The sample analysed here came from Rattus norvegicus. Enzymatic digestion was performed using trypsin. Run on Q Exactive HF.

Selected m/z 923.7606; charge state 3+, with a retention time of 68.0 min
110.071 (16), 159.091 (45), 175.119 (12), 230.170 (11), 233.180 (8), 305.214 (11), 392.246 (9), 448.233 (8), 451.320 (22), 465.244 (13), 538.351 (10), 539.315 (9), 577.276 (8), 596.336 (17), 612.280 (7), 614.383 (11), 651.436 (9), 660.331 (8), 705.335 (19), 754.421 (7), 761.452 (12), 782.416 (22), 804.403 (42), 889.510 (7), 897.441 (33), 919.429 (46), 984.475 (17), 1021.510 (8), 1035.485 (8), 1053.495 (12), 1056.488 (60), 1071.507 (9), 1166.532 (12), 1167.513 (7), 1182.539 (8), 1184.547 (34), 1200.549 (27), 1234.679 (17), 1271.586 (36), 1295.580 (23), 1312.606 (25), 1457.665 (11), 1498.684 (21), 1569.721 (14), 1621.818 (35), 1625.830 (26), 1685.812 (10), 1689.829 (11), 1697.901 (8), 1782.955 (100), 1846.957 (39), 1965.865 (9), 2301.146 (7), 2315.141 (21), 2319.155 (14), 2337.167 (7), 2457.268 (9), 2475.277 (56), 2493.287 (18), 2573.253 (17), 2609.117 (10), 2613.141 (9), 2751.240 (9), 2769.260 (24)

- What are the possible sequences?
  [+304.2071]-SFGWDSSEAWQQHDVQELC[+57.0215]R
Estimated confidence: 0.99
Next best: none in contention

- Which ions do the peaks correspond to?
  110.071 is Imm-H, 159.091 is Imm-W, 175.119 is y1, 305.214 is tag ion, 392.246 is b1, 448.233 is y3, 539.315 is b2, 577.276 is y4, 596.336 is b3, 705.335 is y5, 754.421 is a4, 782.416 is b4, 804.403 is y6, 897.441 is b5, 919.429 is y7, 984.475 is b6, 1053.495 is b7-H2O, 1056.488 is y8, 1071.507 is b7, 1166.532 is y9-H2O, 1167.513 is y9-NH3, 1182.539 is b8-H2O, 1184.547 is y9, 1200.549 is b8, 1271.586 is b9, 1295.580 is y10-NH3, 1312.606 is y10, 1457.665 is b10, 1498.684 is y11, 1569.721 is y12, 1965.865 is b14, 2769.260 is prec

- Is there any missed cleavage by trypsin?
  None.

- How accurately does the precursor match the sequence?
  The calculated m/z comes out at 923.7597, for an error of +0.9 ppm.

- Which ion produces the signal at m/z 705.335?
  You are looking at y5 at m/z 705.335, which corresponds to the last 5 residues (QELCR), charge 1+.

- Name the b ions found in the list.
  b1, b2, b3, b4, b5, b6, b7, b8, b9, b10 and b14.